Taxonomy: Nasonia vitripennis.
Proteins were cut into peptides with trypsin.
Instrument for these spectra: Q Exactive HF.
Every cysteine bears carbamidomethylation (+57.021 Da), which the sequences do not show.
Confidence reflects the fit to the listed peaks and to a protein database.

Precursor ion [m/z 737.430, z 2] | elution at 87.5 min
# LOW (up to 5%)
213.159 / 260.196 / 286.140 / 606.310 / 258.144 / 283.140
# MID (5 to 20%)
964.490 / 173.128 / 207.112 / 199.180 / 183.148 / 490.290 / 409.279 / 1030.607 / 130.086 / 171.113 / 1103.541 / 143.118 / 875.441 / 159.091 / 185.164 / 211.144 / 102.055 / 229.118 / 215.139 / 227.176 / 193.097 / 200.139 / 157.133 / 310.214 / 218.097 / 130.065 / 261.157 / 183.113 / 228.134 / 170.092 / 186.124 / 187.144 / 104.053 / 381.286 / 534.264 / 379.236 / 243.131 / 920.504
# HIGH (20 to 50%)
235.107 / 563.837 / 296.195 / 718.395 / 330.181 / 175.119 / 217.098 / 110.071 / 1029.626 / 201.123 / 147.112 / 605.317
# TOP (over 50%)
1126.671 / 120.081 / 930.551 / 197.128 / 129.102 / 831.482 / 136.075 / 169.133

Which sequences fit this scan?
  FSLPVVLLDETLK 99%

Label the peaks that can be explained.
102.055  Imm-E
120.081  Imm-F
129.102  y1-H2O
130.086  y1-NH3
147.112  y1
169.133  int(PV-CO)
173.128  int(SL-CO)
183.113  int(SL-H2O)
183.148  int(LP-CO)
185.164  int(VL-CO)
187.144  int(TL-CO)
197.128  int(PV)
199.180  int(LL-CO)
201.123  int(SL)
207.112  a2
211.144  int(LP)
213.159  int(VL)
215.139  int(TL)
217.098  b2-H2O
227.176  int(LL)
229.118  int(LD)
235.107  b2
260.196  y2
296.195  int(PVV)
310.214  int(LPV)
330.181  b3-H2O
409.279  int(LPVV)
490.290  y4
563.837  y10^2
605.317  y5
718.395  y6
831.482  y7
930.551  y8
1029.626  y9
1126.671  y10

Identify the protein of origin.
Calcium-transporting ATPase (100113791, A0A7M7T782), residues 973 to 985.

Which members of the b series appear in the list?
b2.